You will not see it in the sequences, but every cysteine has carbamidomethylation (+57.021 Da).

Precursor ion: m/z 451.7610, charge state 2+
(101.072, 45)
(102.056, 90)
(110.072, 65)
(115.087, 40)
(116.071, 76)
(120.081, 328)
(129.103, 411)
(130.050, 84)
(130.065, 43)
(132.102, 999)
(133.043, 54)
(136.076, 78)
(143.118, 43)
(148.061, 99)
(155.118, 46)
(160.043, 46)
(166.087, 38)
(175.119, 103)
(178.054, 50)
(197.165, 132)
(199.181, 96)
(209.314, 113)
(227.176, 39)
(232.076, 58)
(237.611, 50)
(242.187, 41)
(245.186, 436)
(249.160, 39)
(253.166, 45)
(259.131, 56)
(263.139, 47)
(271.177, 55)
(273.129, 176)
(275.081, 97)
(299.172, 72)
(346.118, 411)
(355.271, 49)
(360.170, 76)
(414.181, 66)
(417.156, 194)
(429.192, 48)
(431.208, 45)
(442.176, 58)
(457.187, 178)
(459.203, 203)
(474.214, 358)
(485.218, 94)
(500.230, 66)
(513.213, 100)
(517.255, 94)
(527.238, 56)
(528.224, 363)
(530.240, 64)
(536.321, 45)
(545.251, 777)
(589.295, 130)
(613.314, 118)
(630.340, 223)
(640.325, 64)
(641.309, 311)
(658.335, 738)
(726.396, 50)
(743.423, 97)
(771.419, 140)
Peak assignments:
132.10,y_1 +L
245.19,y_2 +L
360.17,b_3 +KAC
474.21,b_4 +N
237.61,b_4++
545.25,b_5 +A
273.13,b_5++
658.34,b_6 +L
771.42,b_7 +L
227.18,y_2-H2O
457.19,b_4-NH3
527.24,b_5-H2O
528.22,b_5-NH3
640.33,b_6-H2O
641.31,b_6-NH3
517.26,a_5
630.34,a_6
743.42,a_7
232.08,internal-AC
275.08,internal-CN
299.17,internal-NAL
346.12,internal-ACN
417.16,internal-ACNA
459.20,internal-CNAL
133.04,imm C(cam)
Interpretation: KACNALLL [99%]
PTMs: only the fixed ones | Calculated monoisotopic mass: 901.5055 Da | Precursor error: +2.1 ppm | Bond coverage: 5 of 7 | Observed mass: 901.507 Da

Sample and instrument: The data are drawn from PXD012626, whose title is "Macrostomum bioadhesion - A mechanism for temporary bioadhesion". Derived from Macrostomum lignano. Sample conditions: strain: DV1; material: tail tissue; extract: deglycosylated. Proteins were proteolysed with Lys-N. MS2 spectra: HCD, acquired on Q Exactive.